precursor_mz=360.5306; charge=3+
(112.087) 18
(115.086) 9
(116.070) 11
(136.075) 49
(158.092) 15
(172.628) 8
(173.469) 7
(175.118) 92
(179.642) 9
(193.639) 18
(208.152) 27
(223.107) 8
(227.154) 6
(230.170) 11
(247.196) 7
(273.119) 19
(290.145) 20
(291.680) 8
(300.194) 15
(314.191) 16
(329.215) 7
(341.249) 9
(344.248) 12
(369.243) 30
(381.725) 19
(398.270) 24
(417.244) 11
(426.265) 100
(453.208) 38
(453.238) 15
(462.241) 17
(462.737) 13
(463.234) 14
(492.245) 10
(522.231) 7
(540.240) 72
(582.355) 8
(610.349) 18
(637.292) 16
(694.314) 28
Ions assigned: 175.118: y1+ +R; 290.145: y2+ +D; 453.208: y3+ +Y; 540.240: y4+ +S; 637.292: y5+ +P; 694.314: y6+ +G; 193.639: b1++ +[TMT6plex]-R; 314.191: b4++ +GPS; 453.238: b6++ +YD; 158.092: y1-NH3+; 273.119: y2-NH3+; 522.231: y4-H2O+; 426.265: b2-NH3+; 610.349: b4-NH3+; 112.087: imm(R-NH3); 136.075: imm(Y); 230.170: intact tag
Possible identities: {"[TMT6plex]-RGPSYDR": "99%"}
PTMs: a TMT 6/10/11-plex tag on the N-terminus | Matched intensity: 66% | Cleavages seen: 6 of 6 | Protein: RRM domain-containing protein (CTHT_0062190, G0SE27) | Protein positions: 269-275 | Species: Chaetomium thermophilum | Observed mass: 1078.570 Da

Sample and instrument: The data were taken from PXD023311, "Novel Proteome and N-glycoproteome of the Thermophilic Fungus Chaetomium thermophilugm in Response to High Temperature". The sample originates from Thermochaetoides thermophila. Experimental condition: strain: CGMCC 3.17990; material: mycelium; medium: CCM medium; time: 3 days growth; temperature: 30, 50 and 55 °C mixed in one TMT set; fraction: 3. Cleavage enzyme: trypsin. Instrument: Q Exactive Plus, HCD.